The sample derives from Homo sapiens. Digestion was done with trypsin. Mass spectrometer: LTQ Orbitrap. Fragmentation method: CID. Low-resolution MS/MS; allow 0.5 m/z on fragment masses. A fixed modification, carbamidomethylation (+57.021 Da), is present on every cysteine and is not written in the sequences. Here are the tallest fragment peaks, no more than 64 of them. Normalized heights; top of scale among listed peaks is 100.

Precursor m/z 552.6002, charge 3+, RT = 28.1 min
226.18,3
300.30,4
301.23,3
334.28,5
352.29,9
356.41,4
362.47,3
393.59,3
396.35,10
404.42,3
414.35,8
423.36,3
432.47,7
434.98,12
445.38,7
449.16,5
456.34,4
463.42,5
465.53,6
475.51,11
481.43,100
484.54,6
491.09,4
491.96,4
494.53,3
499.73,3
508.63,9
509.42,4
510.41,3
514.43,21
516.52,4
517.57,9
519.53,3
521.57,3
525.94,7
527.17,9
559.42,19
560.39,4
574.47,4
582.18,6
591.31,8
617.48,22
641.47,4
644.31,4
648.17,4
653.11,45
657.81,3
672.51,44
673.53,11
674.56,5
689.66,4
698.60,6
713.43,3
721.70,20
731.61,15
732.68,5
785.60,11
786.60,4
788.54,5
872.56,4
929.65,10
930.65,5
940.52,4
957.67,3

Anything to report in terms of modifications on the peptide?
None.

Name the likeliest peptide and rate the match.
1) DVHAAFFHGQALTNK [very high]

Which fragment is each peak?
481.43 y(13)^3+
653.11 y(12)^2+
617.48 y(11)^2+
514.43 y(14)^3+
721.70 y(13)^2+
731.61 y(7)
434.98 y(8)^2+
475.51 y(4)
352.29 b(3)
508.63 y(9)^2+
591.31 b(11)^2+
698.60 b(13)^2+
788.54 b(7)
334.28 b(3)-18
732.68 y(7) M+1
463.42 b(8)^2+
491.96 b(9)^2+
648.17 b(12)^2+
641.47 b(6)
494.53 b(5)
423.36 b(4)
362.47 y(3)

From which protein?
Ceruloplasmin (CP, P00450), residues 293 to 307.

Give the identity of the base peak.
m/z 481.43 is assigned as y(13)^3+, that is, the last 13 residues (HAAFFHGQALTNK), charge 3+.

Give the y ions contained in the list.
y3, y4, y7, y8, y9, y11, y12, y13 and y14.

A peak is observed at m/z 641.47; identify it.
You are looking at b(6) at m/z 641.47, which corresponds to the first 6 residues (DVHAAF), charge 1+.